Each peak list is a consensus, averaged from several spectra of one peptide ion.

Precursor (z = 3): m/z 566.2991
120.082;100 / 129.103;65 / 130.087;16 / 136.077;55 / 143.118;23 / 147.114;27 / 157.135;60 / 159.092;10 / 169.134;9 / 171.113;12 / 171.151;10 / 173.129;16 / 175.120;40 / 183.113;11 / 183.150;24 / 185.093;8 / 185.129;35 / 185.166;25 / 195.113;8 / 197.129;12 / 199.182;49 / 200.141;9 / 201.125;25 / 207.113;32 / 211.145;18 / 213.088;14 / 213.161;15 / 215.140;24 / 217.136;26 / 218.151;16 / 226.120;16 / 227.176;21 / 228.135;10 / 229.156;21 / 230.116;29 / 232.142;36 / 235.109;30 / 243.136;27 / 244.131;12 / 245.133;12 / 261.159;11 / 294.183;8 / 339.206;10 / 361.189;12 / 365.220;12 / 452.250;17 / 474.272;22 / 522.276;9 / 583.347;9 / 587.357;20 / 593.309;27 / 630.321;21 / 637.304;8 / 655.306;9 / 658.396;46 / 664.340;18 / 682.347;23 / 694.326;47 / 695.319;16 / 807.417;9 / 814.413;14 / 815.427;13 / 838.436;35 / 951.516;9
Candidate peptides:
* ALLN[+0.9840]SM[+15.9949]VIGVTEGFTK [90%]
Share of listed intensity explained: 28%
Backbone bonds with an ion: 6 of 15
Source protein: Large ribosomal subunit protein uL6 (rplF, P0AG55)
Organism: Escherichia coli
Stretches of unproven order: A1-L2, L3-V7, G9-V10, T11-E12, G13-T15
Explained peaks: 120.082 F immonium | 129.103 y1-H2O | 130.087 y1-NH3 | 147.114 y1 | 157.135 a2 | 185.129 b2 | 452.250 y4 | 664.340 y6-H2O | 682.347 y6 | 838.436 y8 | 951.516 y9

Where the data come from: Species sampled: Escherichia coli. Dissociation method: HCD.